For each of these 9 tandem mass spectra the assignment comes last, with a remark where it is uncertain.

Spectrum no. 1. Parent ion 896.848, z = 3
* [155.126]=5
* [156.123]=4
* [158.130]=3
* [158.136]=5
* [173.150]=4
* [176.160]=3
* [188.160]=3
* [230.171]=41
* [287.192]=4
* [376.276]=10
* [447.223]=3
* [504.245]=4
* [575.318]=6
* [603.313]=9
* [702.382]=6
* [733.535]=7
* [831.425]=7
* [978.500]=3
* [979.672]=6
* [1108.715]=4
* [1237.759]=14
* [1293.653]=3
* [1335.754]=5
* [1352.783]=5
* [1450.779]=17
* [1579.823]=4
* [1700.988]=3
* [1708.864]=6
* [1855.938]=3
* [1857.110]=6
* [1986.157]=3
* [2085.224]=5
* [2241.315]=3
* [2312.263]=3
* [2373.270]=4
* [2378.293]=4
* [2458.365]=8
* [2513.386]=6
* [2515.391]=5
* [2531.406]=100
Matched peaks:
y1	376.276
y2	733.535
y4	979.672
y5	1108.715
y6	1237.759
y7	1352.783
y9	1857.110
y10	1986.157
y11	2085.224
y13	2241.315
b1	287.192
b2	447.223
b3	504.245
b4	603.313
b5	702.382
b6	831.425
b7	978.500
b8	1335.754
b9	1450.779
b10	1579.823
b11	1708.864
b12	1855.938
b14	2312.263
a4	575.318
whole tag	230.171
Possible peptides: {"(tmt)-GC(cam)GVVEFK(tmt)DEEFVK(tmt)K(tmt) via the M+1 peak": "99%"}
Modifications: a TMT 6/10/11-plex tag on the N-terminus, carbamidomethylation on C2, a TMT 6/10/11-plex tag on K8, a TMT 6/10/11-plex tag on K14 and a TMT 6/10/11-plex tag on K15
Chemical formula: C111[13C]16H203N23[15N]4O33S
Bonds covered: 14 of 14
From protein: Myelin expression factor 2 (MYEF2, Q9P2K5)
Location: 142-156
Organism: Homo sapiens

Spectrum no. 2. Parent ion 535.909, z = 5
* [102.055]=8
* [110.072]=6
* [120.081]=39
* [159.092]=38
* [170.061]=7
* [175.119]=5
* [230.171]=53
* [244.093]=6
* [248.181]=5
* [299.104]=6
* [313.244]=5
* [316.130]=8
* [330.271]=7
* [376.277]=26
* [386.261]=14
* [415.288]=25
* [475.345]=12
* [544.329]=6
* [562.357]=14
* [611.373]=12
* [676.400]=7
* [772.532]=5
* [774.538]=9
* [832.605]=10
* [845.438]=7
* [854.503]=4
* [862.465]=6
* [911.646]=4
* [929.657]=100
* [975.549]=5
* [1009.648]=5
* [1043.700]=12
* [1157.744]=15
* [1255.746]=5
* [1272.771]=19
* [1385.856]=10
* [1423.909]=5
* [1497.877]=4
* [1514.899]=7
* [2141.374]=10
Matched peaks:
y1	376.277
y2	475.345
y3	832.605
y4	929.657
y5	1043.700
y6	1157.744
y7	1272.771
y8	1385.856
y9	1514.899
b2	415.288
b3	562.357
b4	676.400
b6	862.465
b7	975.549
y4-H2O	911.646
y7-NH3	1255.746
y9-NH3	1497.877
b6-NH3	845.438
a1	330.271
int(NE)	244.093
int(WE)	316.130
E immonium	102.055
F immonium	120.081
W immonium	159.092
whole tag	230.171
Possible peptides: {"(tmt)-KGFNEGLWEIDNNPK(tmt)VK(tmt)": "90%", "K(tmt)GFNEGLWEIDNNPK(tmt)VK(tmt)": "10%"}
Same sequence; the site is what is uncertain.
Modifications: a TMT 6/10/11-plex tag on the N-terminus, a TMT 6/10/11-plex tag on K15 and a TMT 6/10/11-plex tag on K17
Chemical formula: C114[13C]12H198N27[15N]3O33
Bonds covered: 14 of 16
From protein: PC4 and SFRS1-interacting protein (PSIP1, O75475)
Location: 75-91
Organism: Homo sapiens

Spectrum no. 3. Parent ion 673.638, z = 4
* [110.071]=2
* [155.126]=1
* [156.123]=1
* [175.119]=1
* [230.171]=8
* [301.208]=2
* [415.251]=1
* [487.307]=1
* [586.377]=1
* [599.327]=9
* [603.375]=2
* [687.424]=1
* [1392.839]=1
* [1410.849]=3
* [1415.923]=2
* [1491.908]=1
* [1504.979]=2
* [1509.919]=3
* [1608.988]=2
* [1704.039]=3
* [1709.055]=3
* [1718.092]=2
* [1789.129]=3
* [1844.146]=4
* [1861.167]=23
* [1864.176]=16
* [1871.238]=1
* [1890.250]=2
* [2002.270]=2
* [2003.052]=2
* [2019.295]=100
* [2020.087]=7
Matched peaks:
y1	175.119
y5	599.327
b2	487.307
b3	586.377
b4	687.424
b8	1410.849
b9	1509.919
b10	1608.988
b8-H2O	1392.839
b9-H2O	1491.908
H immonium	110.071
whole tag	230.171
Possible peptides: {"EK(tmt)VTHTQK(tmt)VVLQQDPQQAR": "90%"}
Modifications: a TMT 6/10/11-plex tag on K2 and a TMT 6/10/11-plex tag on K8
Chemical formula: C111[13C]8H201N33[15N]2O35
Bonds covered: 8 of 18
From protein: Periplakin (PPL, O60437)
Location: 1439-1457
Organism: Homo sapiens

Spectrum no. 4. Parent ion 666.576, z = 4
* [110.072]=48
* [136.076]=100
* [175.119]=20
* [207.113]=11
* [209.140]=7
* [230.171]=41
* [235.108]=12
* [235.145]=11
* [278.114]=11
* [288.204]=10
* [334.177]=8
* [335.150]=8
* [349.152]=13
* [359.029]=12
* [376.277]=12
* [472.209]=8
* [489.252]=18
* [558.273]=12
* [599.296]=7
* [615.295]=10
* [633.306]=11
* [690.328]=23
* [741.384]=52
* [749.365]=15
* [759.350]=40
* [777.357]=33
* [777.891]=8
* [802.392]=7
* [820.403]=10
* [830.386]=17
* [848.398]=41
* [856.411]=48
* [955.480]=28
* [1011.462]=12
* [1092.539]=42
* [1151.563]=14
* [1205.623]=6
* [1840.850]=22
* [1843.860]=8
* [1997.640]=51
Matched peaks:
y1	175.119
y2	335.150
y3	472.209
y6	741.384
y7	856.411
y8	955.480
y9	1092.539
y10	1205.623
b3	489.252
b5	633.306
b6	690.328
b7	777.357
b8	848.398
b9	1011.462
b4-H2O	558.273
b5-H2O	615.295
b7-H2O	759.350
a7	749.365
a8	820.403
int(AY-CO)	207.113
int(AY)	235.108
int(YN)	278.114
int(AYV)	334.177
int(AYN)	349.152
H immonium	110.072
Y immonium	136.076
whole tag	230.171
Possible peptides: {"(tmt)-SGDSGGSAYVAYNIHVN(deam)GVLHC(cam)R": "99%"}
Modifications: a TMT 6/10/11-plex tag on the N-terminus, deamidation on N17 and carbamidomethylation on C22
Chemical formula: C111[13C]4H176N33[15N]O37S
Bonds covered: 14 of 22
From protein: Sorting nexin-17 (SNX17, Q15036)
Location: 12-34
Organism: Homo sapiens

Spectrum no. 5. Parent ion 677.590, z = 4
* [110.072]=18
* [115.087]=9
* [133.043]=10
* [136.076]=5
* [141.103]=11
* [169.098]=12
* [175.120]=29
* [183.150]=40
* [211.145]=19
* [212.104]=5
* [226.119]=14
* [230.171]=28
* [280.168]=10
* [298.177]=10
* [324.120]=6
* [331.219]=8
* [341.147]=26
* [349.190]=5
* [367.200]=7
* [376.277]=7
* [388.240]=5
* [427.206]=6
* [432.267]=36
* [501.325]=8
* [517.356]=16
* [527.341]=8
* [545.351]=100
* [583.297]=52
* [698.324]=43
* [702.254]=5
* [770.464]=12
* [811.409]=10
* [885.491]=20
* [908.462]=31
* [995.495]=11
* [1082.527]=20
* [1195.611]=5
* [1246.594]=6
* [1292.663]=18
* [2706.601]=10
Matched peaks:
y1	175.120
y3	427.206
y5	583.297
y6	698.324
y7	811.409
y8	908.462
y9	995.495
y10	1082.527
y11	1195.611
y12	1292.663
b1	331.219
b2	432.267
b3	545.351
b5	770.464
b6	885.491
b9	1246.594
b3-H2O	527.341
a3	517.356
int(PA-CO)	141.103
int(PA)	169.098
int(LP-CO)	183.150
int(LP)	211.145
int(NP)	212.104
int(PQ)	226.119
int(PLS-H2O)	280.168
int(PLS)	298.177
int(PQD)	341.147
int(PQDC(cam)SN)	702.254
H immonium	110.072
C(cam) immonium	133.043
whole tag	230.171
Possible peptides: {"(tmt)-TTLPQDC(cam)SNPAPLSSPLN(deam)GVHDR via the M+1 peak": "90%"}
Modifications: a TMT 6/10/11-plex tag on the N-terminus, carbamidomethylation on C7 and deamidation on N18
Chemical formula: C111[13C]4H185N32[15N]O40S
Bonds covered: 16 of 22
From protein: Beta-galactosidase (GLB1, P16278)
Location: 420-442
Organism: Homo sapiens

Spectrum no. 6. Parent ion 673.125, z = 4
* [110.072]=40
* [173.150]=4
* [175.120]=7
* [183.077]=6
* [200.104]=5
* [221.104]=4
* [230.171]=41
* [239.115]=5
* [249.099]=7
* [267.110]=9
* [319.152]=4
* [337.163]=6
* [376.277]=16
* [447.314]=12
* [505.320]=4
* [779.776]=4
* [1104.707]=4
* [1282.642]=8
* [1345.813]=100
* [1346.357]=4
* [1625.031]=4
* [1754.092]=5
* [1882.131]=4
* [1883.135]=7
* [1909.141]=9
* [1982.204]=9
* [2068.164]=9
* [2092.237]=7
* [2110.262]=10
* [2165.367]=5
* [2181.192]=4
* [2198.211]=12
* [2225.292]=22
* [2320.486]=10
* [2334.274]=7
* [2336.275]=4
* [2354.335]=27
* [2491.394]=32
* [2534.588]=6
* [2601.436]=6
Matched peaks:
y1	376.277
y2	505.320
y5	1104.707
y7	1625.031
y9	1882.131
b2	200.104
b3	337.163
y11-NH3	2092.237
y15-NH3	2601.436
b2-NH3	183.077
b3-H2O	319.152
H immonium	110.072
whole tag	230.171
y9 isotope	1883.135
Possible peptides: {"AQHEDQVEQYK(tmt)K(tmt)ELEK(tmt)": "90%"}
Modifications: a TMT 6/10/11-plex tag on K11, a TMT 6/10/11-plex tag on K12 and a TMT 6/10/11-plex tag on K16
Chemical formula: C110[13C]12H196N27[15N]3O37
Bonds covered: 7 of 15
From protein: Prelamin-A/C (LMNA, P02545)
Location: 250-265
Organism: Homo sapiens

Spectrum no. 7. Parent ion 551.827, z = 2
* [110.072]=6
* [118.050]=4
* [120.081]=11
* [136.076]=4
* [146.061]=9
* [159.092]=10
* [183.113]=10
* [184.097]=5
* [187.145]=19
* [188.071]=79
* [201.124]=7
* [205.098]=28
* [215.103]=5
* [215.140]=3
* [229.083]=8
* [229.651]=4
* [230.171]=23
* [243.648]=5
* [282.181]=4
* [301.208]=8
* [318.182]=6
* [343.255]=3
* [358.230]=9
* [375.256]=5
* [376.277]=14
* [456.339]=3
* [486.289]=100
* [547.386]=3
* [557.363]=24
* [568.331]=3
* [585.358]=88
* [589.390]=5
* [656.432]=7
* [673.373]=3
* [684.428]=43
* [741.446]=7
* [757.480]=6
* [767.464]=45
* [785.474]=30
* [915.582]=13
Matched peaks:
y1	205.098
y2	318.182
b1	301.208
b2	358.230
b3	486.289
b4	585.358
b5	684.428
b6	785.474
b4-NH3	568.331
b6-H2O	767.464
a4	557.363
a5	656.432
a6	757.480
int(VT-H2O)	183.113
int(TI-CO)	187.145
int(VT)	201.124
int(TI)	215.140
W immonium	159.092
whole tag	230.171
Possible peptides: {"(tmt)-AGQVVTIW": "99%"}
Modifications: a TMT 6/10/11-plex tag on the N-terminus
Chemical formula: C49[13C]4H84N11[15N]O13
Bonds covered: 7 of 7
From protein: Prelamin-A/C (LMNA, P02545)
Location: 491-498
Organism: Homo sapiens
Peptide ends: one end was not made by the enzyme

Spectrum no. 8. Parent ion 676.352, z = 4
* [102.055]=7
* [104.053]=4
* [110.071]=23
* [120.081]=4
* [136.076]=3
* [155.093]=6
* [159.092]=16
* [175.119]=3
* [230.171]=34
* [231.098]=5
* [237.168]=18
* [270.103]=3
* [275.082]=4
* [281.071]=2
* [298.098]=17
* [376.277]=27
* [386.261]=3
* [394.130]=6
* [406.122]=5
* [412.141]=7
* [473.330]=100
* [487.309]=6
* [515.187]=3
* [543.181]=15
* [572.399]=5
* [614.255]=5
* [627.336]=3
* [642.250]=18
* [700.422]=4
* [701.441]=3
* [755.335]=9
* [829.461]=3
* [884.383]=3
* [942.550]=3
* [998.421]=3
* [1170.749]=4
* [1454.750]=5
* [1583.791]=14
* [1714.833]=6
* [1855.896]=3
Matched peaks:
y1	376.277
y2	473.330
y2^2+	237.168
y3	572.399
y4	701.441
b2	298.098
b3	412.141
b4	543.181
b5	642.250
b6	755.335
b7	884.383
b8	998.421
b10	1454.750
b11	1583.791
b12	1714.833
b3-H2O	394.130
a2	270.103
a4	515.187
a5	614.255
int(TE)	231.098
int(C(cam)N)	275.082
int(C(cam)NM)	406.122
int(K(tmt)E)	487.309
int(ENVK(tmt))	700.422
E immonium	102.055
M immonium	104.053
H immonium	110.071
W immonium	159.092
whole tag	230.171
Possible peptides: {"HC(cam)NMVLENVK(tmt)EMWTEVPK(tmt)": "99%"}
Modifications: carbamidomethylation on C2, a TMT 6/10/11-plex tag on K10 and a TMT 6/10/11-plex tag on K18
Chemical formula: C113[13C]8H194N28[15N]2O33S3
Bonds covered: 14 of 17
From protein: Small nuclear ribonucleoprotein Sm D2 (SNRPD2, P62316)
Location: 62-79
Organism: Homo sapiens

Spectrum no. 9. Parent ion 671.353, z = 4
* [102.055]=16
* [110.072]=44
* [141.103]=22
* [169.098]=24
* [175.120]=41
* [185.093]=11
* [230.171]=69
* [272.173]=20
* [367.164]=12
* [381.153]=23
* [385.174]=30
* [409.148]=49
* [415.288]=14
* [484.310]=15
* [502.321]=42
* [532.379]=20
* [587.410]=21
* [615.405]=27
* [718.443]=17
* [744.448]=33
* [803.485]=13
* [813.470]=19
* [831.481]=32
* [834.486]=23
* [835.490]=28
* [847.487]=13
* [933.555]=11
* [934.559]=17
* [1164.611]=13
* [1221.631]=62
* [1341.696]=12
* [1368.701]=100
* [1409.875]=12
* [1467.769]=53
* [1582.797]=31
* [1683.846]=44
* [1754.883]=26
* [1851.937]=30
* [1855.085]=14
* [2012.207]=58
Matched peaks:
y1	175.120
y2	532.379
b5	744.448
y5-H3PO4	813.470
b14-NH3	1754.883
a2	415.288
prec^2+	1341.696
whole tag	230.171
Possible peptides: {"(tmt)-NVTLSTQPISSLDWS(ph)PDK(tmt)R": "15%", "(tmt)-NVTLS(ph)TQPISSLDWSPDK(tmt)R": "10%", "(tmt)-NVT(ph)LSTQPISSLDWSPDK(tmt)R": "5%", "(tmt)-NVTLSTQPIS(ph)SLDWSPDK(tmt)R": "5%", "something unlisted": "65%"}
Same sequence; the site is what is uncertain.

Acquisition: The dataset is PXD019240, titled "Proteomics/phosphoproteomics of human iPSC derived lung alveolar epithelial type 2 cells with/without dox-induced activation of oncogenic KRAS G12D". The sample derives from Homo sapiens. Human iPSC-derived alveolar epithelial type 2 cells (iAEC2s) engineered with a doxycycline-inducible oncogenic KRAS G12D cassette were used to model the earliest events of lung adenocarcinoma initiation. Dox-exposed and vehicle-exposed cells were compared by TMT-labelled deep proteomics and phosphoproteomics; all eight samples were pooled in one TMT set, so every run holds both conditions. Proteolytic enzyme: trypsin. The experiment used Q Exactive HF-X as its mass spectrometer. Where isotope peaks gave a fragment's charge, it was converted to its singly charged m/z.